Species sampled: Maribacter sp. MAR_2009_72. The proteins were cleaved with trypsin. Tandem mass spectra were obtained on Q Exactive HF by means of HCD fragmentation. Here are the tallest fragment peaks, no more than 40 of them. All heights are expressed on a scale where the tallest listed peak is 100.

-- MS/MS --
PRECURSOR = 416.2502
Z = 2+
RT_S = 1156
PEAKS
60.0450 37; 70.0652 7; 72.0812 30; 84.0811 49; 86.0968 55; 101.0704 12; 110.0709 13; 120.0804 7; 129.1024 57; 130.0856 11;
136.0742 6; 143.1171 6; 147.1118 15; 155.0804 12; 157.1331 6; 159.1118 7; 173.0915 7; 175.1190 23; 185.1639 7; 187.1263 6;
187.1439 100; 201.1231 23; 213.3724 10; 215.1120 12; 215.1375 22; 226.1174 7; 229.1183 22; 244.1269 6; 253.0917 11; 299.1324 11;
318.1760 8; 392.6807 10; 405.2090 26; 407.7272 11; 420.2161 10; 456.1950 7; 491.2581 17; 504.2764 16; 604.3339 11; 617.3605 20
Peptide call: TIIVSGNK
Reliability: confident, 99%
Alternatives: none in contention
Chemical formula: C36H66N10O12
Calculated mass: 830.4862 Da
Explained intensity: 61%
Observed mass: 830.486 Da
Residues the ladder does not order: T1-I2, G6-N7
Fragment assignments:
- y1, 147.1118
- y3, 318.1760
- y4, 405.2090
- y5, 504.2764
- y6, 617.3605
- b2, 215.1375
- y1-H2O, 129.1024
- y1-NH3, 130.0856
- y2-NH3, 244.1269
- a2, 187.1439
- Imm-S, 60.0450
- Imm-V, 72.0812
- Imm-K-NH3, 84.0811
- Imm-L/I, 86.0968